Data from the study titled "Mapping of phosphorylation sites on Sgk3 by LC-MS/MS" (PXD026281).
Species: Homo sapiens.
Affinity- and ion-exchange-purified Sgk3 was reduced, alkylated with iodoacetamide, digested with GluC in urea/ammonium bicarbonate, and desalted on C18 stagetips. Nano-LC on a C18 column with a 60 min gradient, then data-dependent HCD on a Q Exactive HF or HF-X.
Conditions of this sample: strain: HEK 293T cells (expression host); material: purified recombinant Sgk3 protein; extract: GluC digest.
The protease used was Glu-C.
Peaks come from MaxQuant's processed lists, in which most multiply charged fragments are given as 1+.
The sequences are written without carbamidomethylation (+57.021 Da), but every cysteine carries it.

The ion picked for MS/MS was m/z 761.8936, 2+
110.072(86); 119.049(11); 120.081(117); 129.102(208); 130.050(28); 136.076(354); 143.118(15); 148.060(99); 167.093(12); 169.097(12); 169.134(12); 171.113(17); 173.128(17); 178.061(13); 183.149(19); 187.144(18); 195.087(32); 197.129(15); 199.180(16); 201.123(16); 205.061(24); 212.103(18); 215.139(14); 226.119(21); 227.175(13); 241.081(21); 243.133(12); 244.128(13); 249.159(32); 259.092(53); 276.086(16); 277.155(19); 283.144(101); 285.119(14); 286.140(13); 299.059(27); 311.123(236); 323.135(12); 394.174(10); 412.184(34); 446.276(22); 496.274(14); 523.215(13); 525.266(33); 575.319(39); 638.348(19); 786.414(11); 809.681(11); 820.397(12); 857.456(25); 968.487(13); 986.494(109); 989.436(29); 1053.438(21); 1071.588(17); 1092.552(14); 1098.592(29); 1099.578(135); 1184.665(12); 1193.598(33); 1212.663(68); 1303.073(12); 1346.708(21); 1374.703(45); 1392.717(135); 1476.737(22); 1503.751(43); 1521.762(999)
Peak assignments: 120.081 is Imm-F; 130.050 is y1-H2O; 136.076 is Imm-Y; 148.060 is y1; 311.123 is y2; 412.184 is int EPNA; 446.276 is b4; 525.266 is int PNAEL; 575.319 is b5; 638.348 is int PNAELI; 786.414 is b7; 857.456 is b8; 968.487 is b9-H2O; 986.494 is b9; 1071.588 is a10; 1099.578 is b10; 1184.665 is a11; 1212.663 is b11
Candidate sequences:
1. KFGIEPNAELIYE | confident, 99%
Modified residues: none; Precursor mass error: +0.7 ppm; Share of listed intensity explained: 36%; Bonds covered: 8 of 12; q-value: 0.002; Precursor neutral mass: 1521.773 Da; Peptide ends: one end was not made by the enzyme; Residues the ladder does not order: K1-I4, P6-N7